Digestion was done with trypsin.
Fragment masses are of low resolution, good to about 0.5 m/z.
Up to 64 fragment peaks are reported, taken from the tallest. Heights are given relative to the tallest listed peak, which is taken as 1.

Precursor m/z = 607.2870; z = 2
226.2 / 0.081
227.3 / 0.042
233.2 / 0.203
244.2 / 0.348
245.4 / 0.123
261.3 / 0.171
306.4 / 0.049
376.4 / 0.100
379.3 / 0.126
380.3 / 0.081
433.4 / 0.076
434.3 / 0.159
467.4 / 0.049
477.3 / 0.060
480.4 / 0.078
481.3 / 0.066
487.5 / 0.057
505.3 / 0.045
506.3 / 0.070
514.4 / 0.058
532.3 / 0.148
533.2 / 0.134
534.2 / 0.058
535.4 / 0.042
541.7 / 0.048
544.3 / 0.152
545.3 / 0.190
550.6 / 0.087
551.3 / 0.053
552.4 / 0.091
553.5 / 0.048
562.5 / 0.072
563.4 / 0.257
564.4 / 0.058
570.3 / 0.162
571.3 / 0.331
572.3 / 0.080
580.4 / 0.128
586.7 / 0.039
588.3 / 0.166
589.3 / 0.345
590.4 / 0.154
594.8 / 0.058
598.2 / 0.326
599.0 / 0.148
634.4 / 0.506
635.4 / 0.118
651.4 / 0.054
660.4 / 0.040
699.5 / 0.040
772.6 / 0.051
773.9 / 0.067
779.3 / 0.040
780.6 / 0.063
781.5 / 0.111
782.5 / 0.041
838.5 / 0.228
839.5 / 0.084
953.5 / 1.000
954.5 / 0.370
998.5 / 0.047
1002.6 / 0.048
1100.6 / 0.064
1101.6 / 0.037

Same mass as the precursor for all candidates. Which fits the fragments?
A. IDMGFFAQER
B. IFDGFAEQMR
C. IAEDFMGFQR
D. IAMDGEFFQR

Answer: B

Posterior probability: 0.99
Explained peaks:
953.5: y8
634.4: y5
954.5: y8 M+1
598.2: precursor-H2O(2+)
563.4: y4
838.5: y7
233.2: a2
545.3: y4-H2O
261.3: b2
434.3: y3
580.4: b5
635.4: y5 M+1
781.5: y6
376.4: b3
839.5: y7 M+1
433.4: b4
1100.6: y9
780.6: b7
477.3: y8(2+)
564.4: y4 M+1
651.4: b6
782.5: y6 M+1
1101.6: y9 M+1